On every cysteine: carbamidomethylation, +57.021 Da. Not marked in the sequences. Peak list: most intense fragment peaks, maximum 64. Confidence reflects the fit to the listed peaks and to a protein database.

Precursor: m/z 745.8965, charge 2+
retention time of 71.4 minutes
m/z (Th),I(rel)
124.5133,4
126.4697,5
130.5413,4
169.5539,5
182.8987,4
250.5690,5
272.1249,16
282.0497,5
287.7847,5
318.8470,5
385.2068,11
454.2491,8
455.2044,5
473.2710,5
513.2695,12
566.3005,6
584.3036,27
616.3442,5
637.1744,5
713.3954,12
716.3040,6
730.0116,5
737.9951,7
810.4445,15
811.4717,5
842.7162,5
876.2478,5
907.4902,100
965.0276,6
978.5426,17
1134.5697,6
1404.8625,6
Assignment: AAELQAPPPPPSSTK
Confidence: probable, 90%
Formula: C66H107N17O22
Precursor mass error: +0.5 ppm
Explained intensity: 66%
Backbone bonds with an ion: 6 of 14
Protein: Sphingolipid long chain base-responsive protein LSP1 (LSP1, Q12230)
Precursor neutral mass: 1489.778 Da
Order not shown by the fragments: A1-E3, P9-K15
Fragment annotation: {"y7": 713.3954, "y8": 810.4445, "y9": 907.4902, "y9++": 454.2491, "y10": 978.5426, "b3": 272.1249, "b4": 385.2068, "b5": 513.2695, "b6": 584.3036, "b6-H2O": 566.3005}

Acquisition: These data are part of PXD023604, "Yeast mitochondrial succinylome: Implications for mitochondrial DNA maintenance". Derived from Saccharomyces cerevisiae. Conditions of this sample: material: mitochondria (mitoplasts); genotype: wild type; extract: anti-succinyllysine enrichment. Proteolysis was carried out with trypsin. Recorded with HCD fragmentation (instrument: LTQ Orbitrap Elite).